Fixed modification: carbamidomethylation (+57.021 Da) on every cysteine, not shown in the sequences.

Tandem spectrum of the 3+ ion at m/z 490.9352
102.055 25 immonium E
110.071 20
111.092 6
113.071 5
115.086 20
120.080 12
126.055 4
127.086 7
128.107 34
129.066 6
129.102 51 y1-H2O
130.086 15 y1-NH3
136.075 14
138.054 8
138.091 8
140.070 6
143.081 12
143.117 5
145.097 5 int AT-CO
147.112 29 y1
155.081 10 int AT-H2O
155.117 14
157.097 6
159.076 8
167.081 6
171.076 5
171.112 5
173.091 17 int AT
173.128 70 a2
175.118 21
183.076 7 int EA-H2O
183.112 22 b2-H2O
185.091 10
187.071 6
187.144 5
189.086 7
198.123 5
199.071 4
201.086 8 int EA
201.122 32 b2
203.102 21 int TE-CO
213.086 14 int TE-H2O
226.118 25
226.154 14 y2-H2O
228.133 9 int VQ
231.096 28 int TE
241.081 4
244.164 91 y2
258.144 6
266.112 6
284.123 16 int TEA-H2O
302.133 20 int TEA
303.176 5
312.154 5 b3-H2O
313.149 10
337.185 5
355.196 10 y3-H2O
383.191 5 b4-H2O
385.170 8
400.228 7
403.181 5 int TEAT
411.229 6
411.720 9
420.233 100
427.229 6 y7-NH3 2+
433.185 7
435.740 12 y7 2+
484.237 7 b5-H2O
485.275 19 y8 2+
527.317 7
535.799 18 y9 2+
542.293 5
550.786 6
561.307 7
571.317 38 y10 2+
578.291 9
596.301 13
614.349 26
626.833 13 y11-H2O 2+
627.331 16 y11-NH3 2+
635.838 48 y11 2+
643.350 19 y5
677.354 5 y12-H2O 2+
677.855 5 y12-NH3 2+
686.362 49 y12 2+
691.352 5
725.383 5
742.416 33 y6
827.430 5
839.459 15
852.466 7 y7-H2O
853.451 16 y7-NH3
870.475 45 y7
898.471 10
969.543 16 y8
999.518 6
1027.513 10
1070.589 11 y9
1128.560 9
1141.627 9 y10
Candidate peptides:
1. VTEATVQVNREPK | near certain
Modifications: none
Calculated mass: 1469.7838 Da
Error: -0.0 ppm
Cleavages seen: 10 of 12
Protein's organism: Sparus aurata

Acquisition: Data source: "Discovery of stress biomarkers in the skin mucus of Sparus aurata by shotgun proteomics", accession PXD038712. The sample originates from Sparus aurata. Digest: trypsin. The mass spectrometer was Q Exactive.